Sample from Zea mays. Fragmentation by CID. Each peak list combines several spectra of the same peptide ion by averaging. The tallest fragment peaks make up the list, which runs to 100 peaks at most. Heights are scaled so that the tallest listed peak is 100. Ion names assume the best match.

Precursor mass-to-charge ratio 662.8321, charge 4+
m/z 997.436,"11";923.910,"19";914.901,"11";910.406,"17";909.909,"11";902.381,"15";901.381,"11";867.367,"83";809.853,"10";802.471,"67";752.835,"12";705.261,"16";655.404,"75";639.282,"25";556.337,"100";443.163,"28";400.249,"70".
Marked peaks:
400.249 → y4
443.163 → b4
556.337 → y6
639.282 → b6
655.404 → y7
705.261 → internal PVYDDD
802.471 → y8
809.853 → b14^2
867.367 → b15^2
901.381 → b8
914.901 → b16-H2O^2
923.910 → b16^2
997.436 → b17^2
Proposed peptide: HSSMPVFDKPVYDDDIFVGVPGVK
Match confidence: probable
Other candidates: none in contention
Intensity explained: 91% | Bonds covered: 9 of 23 | Residues whose order the peaks leave open: H1-M4, P5-V6, F7-D8, K9-D14, G19-V20, P21-K24